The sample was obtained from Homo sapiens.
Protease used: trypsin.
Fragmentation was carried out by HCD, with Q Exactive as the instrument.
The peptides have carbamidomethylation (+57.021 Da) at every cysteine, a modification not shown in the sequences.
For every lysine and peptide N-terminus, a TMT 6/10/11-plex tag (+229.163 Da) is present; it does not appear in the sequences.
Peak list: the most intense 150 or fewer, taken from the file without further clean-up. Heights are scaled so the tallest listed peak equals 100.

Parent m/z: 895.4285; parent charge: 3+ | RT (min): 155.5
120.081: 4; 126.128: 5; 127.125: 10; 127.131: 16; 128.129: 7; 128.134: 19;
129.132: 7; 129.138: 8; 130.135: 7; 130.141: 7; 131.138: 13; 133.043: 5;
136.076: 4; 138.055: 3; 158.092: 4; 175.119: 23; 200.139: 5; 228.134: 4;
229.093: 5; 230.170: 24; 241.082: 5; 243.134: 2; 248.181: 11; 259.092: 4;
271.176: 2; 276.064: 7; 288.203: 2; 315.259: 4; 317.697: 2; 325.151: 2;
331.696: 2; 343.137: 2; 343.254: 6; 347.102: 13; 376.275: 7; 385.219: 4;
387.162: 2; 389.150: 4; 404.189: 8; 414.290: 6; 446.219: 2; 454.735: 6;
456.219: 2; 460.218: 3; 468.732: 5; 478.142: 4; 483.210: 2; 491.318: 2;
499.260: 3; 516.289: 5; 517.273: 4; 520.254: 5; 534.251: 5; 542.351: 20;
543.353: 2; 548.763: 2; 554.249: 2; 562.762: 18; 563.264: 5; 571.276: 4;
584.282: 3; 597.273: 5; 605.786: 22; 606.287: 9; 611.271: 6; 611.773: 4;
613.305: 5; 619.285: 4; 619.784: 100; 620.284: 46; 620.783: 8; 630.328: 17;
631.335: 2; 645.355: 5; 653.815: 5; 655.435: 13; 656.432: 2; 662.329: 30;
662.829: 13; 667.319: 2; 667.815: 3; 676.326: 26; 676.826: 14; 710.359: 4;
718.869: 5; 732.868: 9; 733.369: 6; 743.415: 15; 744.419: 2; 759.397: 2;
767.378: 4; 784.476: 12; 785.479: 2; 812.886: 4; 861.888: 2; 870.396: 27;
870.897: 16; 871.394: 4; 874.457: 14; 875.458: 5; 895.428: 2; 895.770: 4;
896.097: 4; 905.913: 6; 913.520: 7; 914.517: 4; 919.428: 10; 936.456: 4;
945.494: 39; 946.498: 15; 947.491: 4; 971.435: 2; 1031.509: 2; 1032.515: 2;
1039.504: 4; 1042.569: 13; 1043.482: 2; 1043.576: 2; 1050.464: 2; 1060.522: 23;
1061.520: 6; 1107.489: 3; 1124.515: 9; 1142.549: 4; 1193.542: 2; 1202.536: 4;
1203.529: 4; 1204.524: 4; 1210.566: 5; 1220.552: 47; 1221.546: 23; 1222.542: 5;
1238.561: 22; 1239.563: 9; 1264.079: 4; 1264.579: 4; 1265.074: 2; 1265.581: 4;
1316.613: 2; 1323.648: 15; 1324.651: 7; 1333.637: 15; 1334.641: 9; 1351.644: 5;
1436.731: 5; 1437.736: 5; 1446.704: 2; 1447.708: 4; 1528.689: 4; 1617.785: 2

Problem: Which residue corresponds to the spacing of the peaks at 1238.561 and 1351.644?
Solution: The interval measures 113.083 and matches leucine or isoleucine (L/I), residue mass 113.084.

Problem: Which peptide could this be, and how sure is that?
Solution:
- FRECNMGNLICDAMINNNLR (very high, 99%)

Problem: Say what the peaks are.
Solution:
imm(F): 120.08
reporter: 126.13
reporter: 127.13
reporter: 127.13
reporter: 128.13
reporter: 128.13
reporter: 129.13
reporter: 129.14
reporter: 130.14
reporter: 130.14
reporter: 131.14
imm(C(cam)): 133.04
y1-NH3: 158.09
y1: 175.12
internal-NL-CO: 200.14
internal-NL: 228.13
internal-NN: 229.09
whole tag: 230.17
y2-NH3: 271.18
internal-CD: 276.06
y2: 288.20
b3++: 331.70
internal-NNN: 343.14
internal-CDA: 347.10
y3-NH3: 385.22
internal-ICD: 389.15
internal-INNN: 456.22
b5-NH3++: 460.22
b5++: 468.73
internal-CDAM: 478.14
y4-NH3: 499.26
y4: 516.29
b6++: 534.25
b7-NH3++: 554.25
b7++: 562.76
b7++ isotope: 563.26
b8-NH3++: 611.27
b8-NH3++ isotope: 611.77
y5-NH3: 613.31
b8++: 619.78
b8++ isotope: 620.28
b8++ 2nd isotope: 620.78
y5: 630.33
y5 isotope: 631.34
b3-NH3: 645.36
y11++: 667.32
b9-NH3++: 667.82
b9++: 676.33
b9++ isotope: 676.83
b10++: 732.87
b10++ isotope: 733.37
y6: 743.42
y6 isotope: 744.42
b11++: 812.89
b12-NH3++: 861.89
b12++: 870.40
b12++ isotope: 870.90
b12++ 2nd isotope: 871.39
y7: 874.46
y7 isotope: 875.46
parent+++: 895.43
parent+++ isotope: 895.77
parent+++ 2nd isotope: 896.10
b13++: 905.91
b5-NH3: 919.43
b5: 936.46
y8: 945.49
y8 isotope: 946.50
b14++: 971.44
b6-NH3: 1050.46
y9: 1060.52
y9 isotope: 1061.52
b7-NH3: 1107.49
b7: 1124.52
y10-H2O: 1202.54
y10-NH3: 1203.53
y10-NH3 isotope: 1204.52
a8: 1210.57
y10: 1220.55
y10 isotope: 1221.55
y10 2nd isotope: 1222.54
b8: 1238.56
b8 isotope: 1239.56
y11-NH3: 1316.61
a9: 1323.65
a9 isotope: 1324.65
y11: 1333.64
y11 isotope: 1334.64
b9: 1351.64
b10-NH3: 1447.71
y14: 1617.79

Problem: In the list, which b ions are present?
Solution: b3, b5, b6, b7, b8, b9, b10, b11, b12, b13 and b14.

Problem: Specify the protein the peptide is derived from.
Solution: 5'-nucleotidase (NT5E, P21589), residues 355 to 374.

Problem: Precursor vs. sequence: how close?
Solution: Against the calculated m/z of 895.4291, the error is -0.6 ppm.